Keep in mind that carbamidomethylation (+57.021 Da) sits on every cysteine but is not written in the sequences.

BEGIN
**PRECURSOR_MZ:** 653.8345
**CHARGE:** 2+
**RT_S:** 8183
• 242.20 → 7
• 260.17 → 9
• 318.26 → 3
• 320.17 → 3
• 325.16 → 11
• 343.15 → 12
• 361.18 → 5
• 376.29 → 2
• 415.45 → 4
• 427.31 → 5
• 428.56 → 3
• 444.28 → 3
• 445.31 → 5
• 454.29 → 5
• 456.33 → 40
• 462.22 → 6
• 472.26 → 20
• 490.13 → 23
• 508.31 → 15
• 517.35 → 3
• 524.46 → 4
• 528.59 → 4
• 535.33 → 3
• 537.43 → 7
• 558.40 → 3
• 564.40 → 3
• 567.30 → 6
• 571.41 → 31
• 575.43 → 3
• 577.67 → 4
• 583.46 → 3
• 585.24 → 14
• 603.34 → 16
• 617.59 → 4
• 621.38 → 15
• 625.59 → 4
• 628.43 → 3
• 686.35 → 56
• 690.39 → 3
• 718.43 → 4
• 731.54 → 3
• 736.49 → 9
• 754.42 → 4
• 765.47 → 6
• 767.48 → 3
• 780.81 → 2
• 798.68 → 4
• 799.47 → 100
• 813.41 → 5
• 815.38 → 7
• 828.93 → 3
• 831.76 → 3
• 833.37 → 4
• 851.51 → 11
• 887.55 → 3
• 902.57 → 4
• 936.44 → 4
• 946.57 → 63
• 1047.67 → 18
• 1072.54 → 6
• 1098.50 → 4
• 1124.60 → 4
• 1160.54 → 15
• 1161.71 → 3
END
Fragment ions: y4 = 456.33, y5 = 571.41, y6 = 686.35, y7 = 799.47, y8 = 946.57, y9 = 1047.67, b4 = 361.18, b5 = 508.31, b6 = 621.38, b7 = 736.49, b8 = 851.51, b11 = 1160.54, b4-H2O = 343.15, b5-H2O = 490.13, b6-H2O = 603.34, b7-H2O = 718.43, b8-H2O = 833.37, b3 or y2 = 260.17, b11 isotope = 1161.71
Peptide call: DGSTFLDDPVLK [0.99]
PTMs: none
Calculated mass: 1305.6452 Da
Share of listed intensity explained: 68%
Bond coverage: 7 of 11
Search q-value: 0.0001
Neutral mass: 1305.654 Da
Order not shown by the fragments: D1-S3, P9-L11

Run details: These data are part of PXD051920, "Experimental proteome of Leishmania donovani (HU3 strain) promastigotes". The analysed material came from Leishmania donovani. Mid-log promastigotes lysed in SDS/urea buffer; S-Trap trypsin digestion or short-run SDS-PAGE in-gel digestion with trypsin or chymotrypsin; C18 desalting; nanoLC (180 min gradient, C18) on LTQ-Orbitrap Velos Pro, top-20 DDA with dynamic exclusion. Sample conditions: strain: HU3; material: promastigote cells; time: mid-logarithmic growth phase; medium: RPMI with 10% fetal bovine serum and hemin. Proteins were digested with trypsin. Instrument of acquisition: LTQ Orbitrap Velos. Expect fragment mass errors of up to 0.5 m/z.